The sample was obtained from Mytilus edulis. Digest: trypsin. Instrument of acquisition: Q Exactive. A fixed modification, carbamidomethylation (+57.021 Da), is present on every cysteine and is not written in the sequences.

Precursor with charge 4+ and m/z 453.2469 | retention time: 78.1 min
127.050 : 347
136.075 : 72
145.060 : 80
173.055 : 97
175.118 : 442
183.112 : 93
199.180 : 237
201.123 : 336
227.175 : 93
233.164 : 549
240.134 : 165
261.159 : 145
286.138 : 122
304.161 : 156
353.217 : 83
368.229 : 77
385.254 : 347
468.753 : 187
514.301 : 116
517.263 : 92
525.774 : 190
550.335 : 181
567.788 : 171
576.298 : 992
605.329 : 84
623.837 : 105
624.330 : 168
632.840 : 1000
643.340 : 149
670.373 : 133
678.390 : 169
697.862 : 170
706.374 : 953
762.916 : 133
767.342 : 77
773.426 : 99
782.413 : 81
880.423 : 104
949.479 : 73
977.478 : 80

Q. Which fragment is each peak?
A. y1 +R (175.12), y3 +PI (385.25), y4 +E (514.30), y5 +E (643.34), y7++ +HR (468.75), y8++ +N (525.77), y9++ +T (576.30), y10++ +L (632.84), y11++ +F (706.37), y12++ +L (762.92), b2 +GD (173.06), b3 +L (286.14), y3-NH3 (368.23), y6-NH3 (782.41), y8-NH3++ (517.26), y9-NH3++ (567.79), y10-H2O++ (623.84), y10-NH3++ (624.33), y11-NH3++ (697.86), a2 (145.06), int(LL-CO) (199.18), int(LL) (227.18), int(LF-CO) (233.16), int(LF) (261.16)

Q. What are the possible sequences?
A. GDLLFLTNHREEPIR
Conf.: almost certain